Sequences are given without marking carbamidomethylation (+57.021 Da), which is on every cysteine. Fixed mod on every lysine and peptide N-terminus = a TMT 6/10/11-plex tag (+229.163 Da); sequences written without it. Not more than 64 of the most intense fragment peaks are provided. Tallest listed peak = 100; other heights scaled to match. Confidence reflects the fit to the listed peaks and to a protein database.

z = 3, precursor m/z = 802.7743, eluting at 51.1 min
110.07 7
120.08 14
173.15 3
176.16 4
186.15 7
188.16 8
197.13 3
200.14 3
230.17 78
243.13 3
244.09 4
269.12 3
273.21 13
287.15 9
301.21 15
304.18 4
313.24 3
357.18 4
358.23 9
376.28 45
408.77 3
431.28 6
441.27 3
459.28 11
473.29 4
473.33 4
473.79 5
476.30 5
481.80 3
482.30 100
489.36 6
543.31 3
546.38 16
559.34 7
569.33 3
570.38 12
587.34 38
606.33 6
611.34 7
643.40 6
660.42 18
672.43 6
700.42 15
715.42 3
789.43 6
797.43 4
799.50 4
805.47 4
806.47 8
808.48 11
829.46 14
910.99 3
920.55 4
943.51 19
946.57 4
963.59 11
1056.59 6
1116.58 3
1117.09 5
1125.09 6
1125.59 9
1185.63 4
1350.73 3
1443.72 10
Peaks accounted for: 376.28 [y1 +K], 489.36 [y2 +L], 546.38 [y3 +G], 660.42 [y4 +N], 408.77 [y5(2+) +R], 963.59 [y6 +F], 482.30 [y6(2+)], 611.34 [y8(2+) +E(+14.02)D], 1350.73 [y9 +E], 789.43 [y11(2+) +NI], 301.21 [b1 +A], 358.23 [b2 +G], 459.28 [b3 +T], 587.34 [b4 +Q], 700.42 [b5 +I], 829.46 [b6 +E], 943.51 [b7 +N], 1056.59 [b8 +I], 1185.63 [b9 +E], 1443.72 [b11 +E(+14.02)D], 643.40 [y4-17], 799.50 [y5-17], 946.57 [y6-17], 473.79 [y6-17(2+)], 441.27 [b3-18], 569.33 [b4-18], 273.21 [a1], 431.28 [a3], 559.34 [a4], 672.43 [a5], 243.13 [IE internal], 244.09 [EN internal], 304.18 [FR internal], 357.18 [IEN internal], 120.08 [immonium F], 230.17 [intact tag]
Matches:
1. AGTQIENIEE(+14.02)DFRNGLK [0.75]
2. AGTQIENIEED(+14.02)FRNGLK [0.15]
Localization is not certain.
Neutral mass: 2405.301 Da

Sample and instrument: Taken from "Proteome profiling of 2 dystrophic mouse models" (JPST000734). The sample is from Mus musculus. The sample: strain: C57BL/6 background; material: tibialis anterior muscle; health: mixed: healthy and Duchenne muscular dystrophy models; time: 16 weeks of age; multiplexed genotypes: wild type, mdx, mdx52 (3 mice each); fraction: IEF fraction 65. Digested with trypsin. Run on Q Exactive, fragmented with HCD.